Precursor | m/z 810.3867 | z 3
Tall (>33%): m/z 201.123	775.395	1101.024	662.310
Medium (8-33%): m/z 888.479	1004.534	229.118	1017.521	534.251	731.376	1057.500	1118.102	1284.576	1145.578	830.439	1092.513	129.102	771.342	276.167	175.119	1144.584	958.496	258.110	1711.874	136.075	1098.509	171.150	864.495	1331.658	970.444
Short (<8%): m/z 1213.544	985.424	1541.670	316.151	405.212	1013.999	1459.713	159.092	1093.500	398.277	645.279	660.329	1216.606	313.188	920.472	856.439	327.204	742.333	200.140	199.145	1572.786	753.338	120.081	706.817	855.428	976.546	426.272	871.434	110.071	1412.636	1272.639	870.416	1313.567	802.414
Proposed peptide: DLSSTESHLQDAQELLQEETR (confident)
Molecular formula: C99H161N29O42 | Monoisotopic mass: 2428.1354 Da | Precursor error: +1.2 ppm | Matched intensity: 68% | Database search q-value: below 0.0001 | Order not fixed by the main ion series: D1-L2, T5-S7
Peaks accounted for:
110.07: immonium H
175.12: y1
201.12: a2
229.12: b2
258.11: internal QE
276.17: y2
316.15: b3
405.21: y3
534.25: y4
645.28: y5-17
662.31: y5
706.82: b13^2
771.34: b14^2
775.40: y6
855.43: y14^2
888.48: y7
970.44: b9
1014.00: y17^2
1017.52: y8
1057.50: y18^2
1092.51: y19-17^2
1098.51: b10
1101.02: y19^2
1145.58: y9
1213.54: b11
1216.61: y10
1284.58: b12
1331.66: y11
1412.64: b13
1459.71: y12
1541.67: b14
1572.79: y13

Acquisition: The sample was obtained from Scophthalmus maximus. Digestion was done with trypsin. The measurements used Q Exactive HF as the mass spectrometer and HCD for fragmentation.